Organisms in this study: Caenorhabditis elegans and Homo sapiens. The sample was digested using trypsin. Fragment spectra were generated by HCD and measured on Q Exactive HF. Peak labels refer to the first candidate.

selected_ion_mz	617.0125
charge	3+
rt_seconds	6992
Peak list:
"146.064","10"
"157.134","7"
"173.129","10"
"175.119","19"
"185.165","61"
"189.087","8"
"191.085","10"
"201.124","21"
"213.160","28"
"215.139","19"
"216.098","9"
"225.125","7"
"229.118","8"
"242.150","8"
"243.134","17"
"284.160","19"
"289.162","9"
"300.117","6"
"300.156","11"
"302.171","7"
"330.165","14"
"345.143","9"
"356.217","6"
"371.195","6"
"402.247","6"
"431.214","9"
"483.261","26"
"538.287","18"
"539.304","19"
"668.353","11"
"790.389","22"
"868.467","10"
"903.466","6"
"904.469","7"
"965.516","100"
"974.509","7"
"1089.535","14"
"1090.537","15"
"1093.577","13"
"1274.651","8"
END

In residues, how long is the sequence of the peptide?
Peptide length = 16 residues.

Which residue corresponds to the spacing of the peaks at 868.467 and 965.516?
The interval measures 97.049 and matches proline (P), residue mass 97.053.

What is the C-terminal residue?
Arginine, R.

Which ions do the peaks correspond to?
173.13 = int. SL-CO | 175.12 = y1 | 185.17 = a2 | 189.09 = int. TS | 201.12 = int. SL | 213.16 = b2 | 215.14 = int. LT | 225.13 = int. LE-H2O | 242.15 = int. LQ | 243.13 = int. LE | 284.16 = int. LTS-H2O | 289.16 = y2 | 302.17 = int. LTS | 330.17 = int. SLE | 356.22 = int. LEL | 371.20 = int. ELQ | 402.25 = y3 | 431.21 = int. TSLE | 483.26 = y8++ | 538.29 = y9-H2O++ | 539.30 = y4 | 668.35 = y5 | 868.47 = y7 | 965.52 = y8 | 1093.58 = y9

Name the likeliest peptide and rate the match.
VLTSLELQPSLEHINR
Estimated confidence: 0.99

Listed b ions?
b2.

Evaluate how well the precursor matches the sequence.
Against the calculated m/z of 617.0108, the error is +2.8 ppm.

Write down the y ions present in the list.
y1, y2, y3, y4, y5, y7, y8 and y9.

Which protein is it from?
Protein zwilch homolog (zwl-1, Q95XP9, Caenorhabditis elegans), residues 576 to 591.